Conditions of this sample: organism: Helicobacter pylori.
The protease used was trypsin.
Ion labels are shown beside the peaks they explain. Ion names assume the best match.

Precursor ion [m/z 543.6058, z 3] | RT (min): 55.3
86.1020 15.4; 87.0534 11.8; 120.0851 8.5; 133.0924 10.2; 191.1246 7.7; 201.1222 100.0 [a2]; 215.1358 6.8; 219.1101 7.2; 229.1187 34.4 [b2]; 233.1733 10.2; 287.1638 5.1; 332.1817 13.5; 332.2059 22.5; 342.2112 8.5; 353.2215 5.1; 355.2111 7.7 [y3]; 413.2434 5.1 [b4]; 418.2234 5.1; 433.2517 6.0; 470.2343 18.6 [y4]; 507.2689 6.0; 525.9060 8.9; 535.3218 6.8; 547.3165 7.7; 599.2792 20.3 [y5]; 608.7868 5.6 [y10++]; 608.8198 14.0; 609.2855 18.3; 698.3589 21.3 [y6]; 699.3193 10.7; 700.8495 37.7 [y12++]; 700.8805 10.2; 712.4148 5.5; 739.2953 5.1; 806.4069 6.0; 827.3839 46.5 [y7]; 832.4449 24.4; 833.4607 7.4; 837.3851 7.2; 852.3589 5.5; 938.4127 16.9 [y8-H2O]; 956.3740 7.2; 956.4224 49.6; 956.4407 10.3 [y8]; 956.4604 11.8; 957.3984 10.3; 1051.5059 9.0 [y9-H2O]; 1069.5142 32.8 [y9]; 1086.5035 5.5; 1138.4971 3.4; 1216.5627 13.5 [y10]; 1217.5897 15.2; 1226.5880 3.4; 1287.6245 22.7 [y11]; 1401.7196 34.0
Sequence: DILAFLEEVEN(+0.98)HAK, almost certain
Mods: deamidation on N11 | Precursor error: -8.5 ppm | From protein: DNA gyrase subunit B (gyrB, P55992) | Position in protein: 687-700 | Species: Helicobacter pylori | Order not shown by the fragments: D1-I2, H12-K14